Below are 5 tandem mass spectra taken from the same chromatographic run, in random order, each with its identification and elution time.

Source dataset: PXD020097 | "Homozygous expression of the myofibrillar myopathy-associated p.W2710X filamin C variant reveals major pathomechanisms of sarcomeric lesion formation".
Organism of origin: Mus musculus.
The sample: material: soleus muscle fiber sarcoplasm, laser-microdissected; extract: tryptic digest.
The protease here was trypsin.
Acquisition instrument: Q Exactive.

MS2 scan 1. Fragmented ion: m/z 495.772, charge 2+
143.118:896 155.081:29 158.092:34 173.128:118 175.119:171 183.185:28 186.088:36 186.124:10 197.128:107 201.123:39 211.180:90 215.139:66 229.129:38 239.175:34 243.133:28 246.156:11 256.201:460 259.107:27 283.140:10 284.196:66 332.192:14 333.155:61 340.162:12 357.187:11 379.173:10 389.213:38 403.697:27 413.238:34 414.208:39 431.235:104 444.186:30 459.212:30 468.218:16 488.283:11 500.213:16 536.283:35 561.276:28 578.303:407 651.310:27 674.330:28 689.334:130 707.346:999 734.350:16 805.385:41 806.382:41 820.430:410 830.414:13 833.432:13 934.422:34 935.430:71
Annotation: 175.119: y1, 246.156: y2, 431.235: y4, 578.303: y5, 707.346: y6, 820.430: y7, 284.196: b2, 413.238: b3, 158.092: y1-NH3, 229.129: y2-NH3, 357.187: y3-NH3, 414.208: y4-NH3, 561.276: y5-NH3, 689.334: y6-H2O, 143.118: a1, 256.201: a2, 186.088: GQ internal, 215.139: IE-CO internal, 243.133: IE internal, 333.155: FGQ internal
Candidates, best first:
1. (+57.02)-IIEFGQAR, strong, 90%
RT: 51.2 min

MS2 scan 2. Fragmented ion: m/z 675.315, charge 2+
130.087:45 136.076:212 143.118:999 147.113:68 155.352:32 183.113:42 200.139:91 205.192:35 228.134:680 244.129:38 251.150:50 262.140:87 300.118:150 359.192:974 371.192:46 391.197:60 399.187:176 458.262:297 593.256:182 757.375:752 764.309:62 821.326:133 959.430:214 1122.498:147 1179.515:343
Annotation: 147.113: y1, 262.140: y2, 359.192: y3, 458.262: y4, 757.375: y7, 959.430: y9, 1122.498: y10, 1179.515: y11, 228.134: b2, 391.197: b3, 593.256: b5, 130.087: y1-NH3, 244.129: y2-H2O, 143.118: a1, 200.139: a2, 300.118: SDP internal, 399.187: PSDV internal, 136.076: immonium Y
Candidates, best first:
1. (+57.02)-IGYSDPSDVPDK, strong, 85%
RT: 41.0 min

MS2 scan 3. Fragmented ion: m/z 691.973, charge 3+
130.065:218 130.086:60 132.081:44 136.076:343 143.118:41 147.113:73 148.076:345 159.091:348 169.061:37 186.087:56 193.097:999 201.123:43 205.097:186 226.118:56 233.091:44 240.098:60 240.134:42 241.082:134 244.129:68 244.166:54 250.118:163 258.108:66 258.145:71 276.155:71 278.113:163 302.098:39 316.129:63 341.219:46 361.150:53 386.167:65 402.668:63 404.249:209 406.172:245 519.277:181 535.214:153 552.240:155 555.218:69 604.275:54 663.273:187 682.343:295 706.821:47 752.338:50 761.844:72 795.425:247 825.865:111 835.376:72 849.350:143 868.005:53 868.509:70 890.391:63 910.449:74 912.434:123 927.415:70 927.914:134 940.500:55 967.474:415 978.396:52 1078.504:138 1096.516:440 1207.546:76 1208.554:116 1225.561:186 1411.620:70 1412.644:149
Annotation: 147.113: y1, 276.155: y2, 404.249: y3, 519.277: y4, 682.343: y5, 795.425: y6, 910.449: y7, 967.474: y8, 1096.516: y9, 1225.561: y10, 927.415: y15++, 278.113: b2, 406.172: b3, 535.214: b4, 663.273: b5, 849.350: b6, 978.396: b7, 130.086: y1-NH3, 258.145: y2-H2O, 1078.504: y9-H2O, 1207.546: y10-H2O, 604.275: y10-H2O++, 761.844: y12-NH3++, 825.865: y13-H2O++, 890.391: y14-NH3++, 193.097: a1, 250.118: a2, 186.087: GQ internal, 240.098: QE-H2O internal, 244.129: DK internal, 258.108: QE internal, 302.098: EGD internal, 316.129: WE internal, 386.167: QEQ internal, 136.076: immonium Y, 159.091: immonium W, 927.914: y15++ iso1
Candidates, best first:
1. (+57.02)-YGQEQWEEGDLYDKEK, strong, 90%
RT: 47.2 min

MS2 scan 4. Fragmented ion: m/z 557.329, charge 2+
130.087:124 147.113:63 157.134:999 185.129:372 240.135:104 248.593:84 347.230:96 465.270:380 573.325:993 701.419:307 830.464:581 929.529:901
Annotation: 147.113: y1, 347.230: y3, 573.325: y5, 701.419: y6, 830.464: y7, 929.529: y8, 465.270: y8++, 185.129: b2, 130.087: y1-NH3, 157.134: a2
Candidates, best first:
1. AIVEKPESIK, very strong, 99%
RT: 27.2 min

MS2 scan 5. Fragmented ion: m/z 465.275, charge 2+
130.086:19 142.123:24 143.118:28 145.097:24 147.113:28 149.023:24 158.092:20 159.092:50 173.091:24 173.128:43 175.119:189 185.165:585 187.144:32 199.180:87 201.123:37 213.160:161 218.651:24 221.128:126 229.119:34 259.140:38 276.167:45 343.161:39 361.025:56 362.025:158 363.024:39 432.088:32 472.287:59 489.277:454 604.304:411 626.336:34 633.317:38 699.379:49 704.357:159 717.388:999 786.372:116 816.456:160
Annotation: 175.119: y1, 276.167: y2, 489.277: y5, 604.304: y6, 717.388: y7, 816.456: y8, 213.160: b2, 158.092: y1-NH3, 259.140: y2-NH3, 699.379: y7-H2O, 185.165: a2, 201.123: IN(+0.98)-CO internal, 229.119: IN(+0.98) internal
Candidates, best first:
1. IVIN(+0.98)VGGTR, very strong, 99%
RT: 42.2 min